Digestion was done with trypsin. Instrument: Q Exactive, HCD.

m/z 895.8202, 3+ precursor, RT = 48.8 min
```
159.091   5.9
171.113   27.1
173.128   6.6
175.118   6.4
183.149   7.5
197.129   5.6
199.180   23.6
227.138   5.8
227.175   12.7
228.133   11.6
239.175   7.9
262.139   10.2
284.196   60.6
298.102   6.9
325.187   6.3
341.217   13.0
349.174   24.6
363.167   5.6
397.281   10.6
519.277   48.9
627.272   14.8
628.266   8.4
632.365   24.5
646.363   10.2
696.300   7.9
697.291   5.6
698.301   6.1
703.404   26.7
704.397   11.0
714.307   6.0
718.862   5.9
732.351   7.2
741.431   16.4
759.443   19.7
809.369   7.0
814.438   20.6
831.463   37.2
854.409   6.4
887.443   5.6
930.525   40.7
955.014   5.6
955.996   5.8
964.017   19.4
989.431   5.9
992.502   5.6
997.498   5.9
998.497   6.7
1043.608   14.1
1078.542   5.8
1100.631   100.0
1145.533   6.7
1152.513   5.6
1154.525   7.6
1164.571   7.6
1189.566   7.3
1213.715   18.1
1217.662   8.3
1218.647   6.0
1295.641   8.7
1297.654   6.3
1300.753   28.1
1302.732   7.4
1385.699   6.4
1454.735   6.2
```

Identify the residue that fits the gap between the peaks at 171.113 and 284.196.
That is a gap of 113.083, so it matches leucine or isoleucine (L/I) (residue mass 113.084).

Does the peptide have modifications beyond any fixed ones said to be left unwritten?
The answer is no.

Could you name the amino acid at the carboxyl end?
Lysine [K].

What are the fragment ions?
262.139 (y2); 349.174 (y3); 519.277 (y5); 632.365 (y6); 703.404 (y7); 831.463 (y8); 930.525 (y9); 1043.608 (y10); 1100.631 (y11); 1213.715 (y12); 1300.753 (y13); 964.017 (y19++); 171.113 (b2); 284.196 (b3); 397.281 (b4); 759.443 (b8); 1385.699 (b14); 814.438 (y8-NH3); 955.014 (y19-H2O++); 741.431 (b8-H2O); 1454.735 (b15-H2O); 199.180 (int II-CO); 227.175 (int II); 228.133 (int VQ); 341.217 (int LVQ); 363.167 (int GTGF); 627.272 (int PASENQ)

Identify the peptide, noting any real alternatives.
1. AVIIGTGFPASENQSIGLVQALGLSDK (almost certain)